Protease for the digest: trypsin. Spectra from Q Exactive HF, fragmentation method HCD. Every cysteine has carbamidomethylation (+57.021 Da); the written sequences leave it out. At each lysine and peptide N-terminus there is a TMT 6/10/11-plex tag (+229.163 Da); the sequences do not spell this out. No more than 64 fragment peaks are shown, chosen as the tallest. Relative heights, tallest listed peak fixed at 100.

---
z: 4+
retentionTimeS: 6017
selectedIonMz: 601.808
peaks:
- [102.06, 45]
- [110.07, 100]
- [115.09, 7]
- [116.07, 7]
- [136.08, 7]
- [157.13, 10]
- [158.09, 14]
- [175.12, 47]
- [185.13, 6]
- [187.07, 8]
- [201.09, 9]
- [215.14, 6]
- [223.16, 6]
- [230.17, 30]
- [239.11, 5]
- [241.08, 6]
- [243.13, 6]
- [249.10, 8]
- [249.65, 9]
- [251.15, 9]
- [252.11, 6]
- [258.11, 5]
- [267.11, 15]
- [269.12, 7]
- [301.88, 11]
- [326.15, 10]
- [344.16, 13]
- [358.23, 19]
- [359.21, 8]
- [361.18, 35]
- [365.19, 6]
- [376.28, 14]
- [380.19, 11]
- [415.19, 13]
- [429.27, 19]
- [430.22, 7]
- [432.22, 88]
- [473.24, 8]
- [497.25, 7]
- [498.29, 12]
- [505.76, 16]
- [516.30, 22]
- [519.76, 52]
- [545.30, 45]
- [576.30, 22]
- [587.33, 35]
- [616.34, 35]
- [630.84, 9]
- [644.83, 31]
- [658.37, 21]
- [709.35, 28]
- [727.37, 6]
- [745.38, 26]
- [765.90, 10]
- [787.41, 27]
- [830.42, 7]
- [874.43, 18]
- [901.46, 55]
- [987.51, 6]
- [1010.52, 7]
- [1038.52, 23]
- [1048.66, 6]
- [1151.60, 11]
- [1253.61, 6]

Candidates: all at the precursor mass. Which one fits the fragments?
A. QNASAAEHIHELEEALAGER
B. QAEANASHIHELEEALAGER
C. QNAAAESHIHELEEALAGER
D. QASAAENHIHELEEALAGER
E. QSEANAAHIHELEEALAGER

Option D, QASAAENHIHELEEALAGER. Ion types: b and y; matched: 21 for A, 22 for B, 21 for C, 26 for D and 21 for E.

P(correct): 99%
Assignments: immonium E at 102.06; immonium H at 110.07; AL-CO internal at 157.13; y1-NH3 at 158.09; y1 at 175.12; AL internal at 185.13; GE internal at 187.07; AE internal at 201.09; EL-CO internal at 215.14; HI-CO internal at 223.16; tag ion at 230.17; HE-CO internal at 239.11; EL internal at 243.13; HE-H2O internal at 249.10; HI internal at 251.15; NH internal at 252.11; AGE internal at 258.11; HE internal at 267.11; y3-NH3 at 344.16; b1 at 358.23; y3 at 361.18; NHI internal at 365.19; IHE internal at 380.19; y4-NH3 at 415.19; b2 at 429.27; b10+++ at 430.22; y4 at 432.22; b11+++ at 473.24; b3-H2O at 498.29; b3 at 516.30; b8++ at 519.76; y5 at 545.30; b9++ at 576.30; b4 at 587.33; y6 at 616.34; b10++ at 644.83; b5 at 658.37; b11++ at 709.35; y7-H2O at 727.37; y7 at 745.38; b12++ at 765.90; b6 at 787.41; b13++ at 830.42; y8 at 874.43; b7 at 901.46; y9 at 987.51; a8 at 1010.52; b8 at 1038.52; b9 at 1151.60; y11 at 1253.61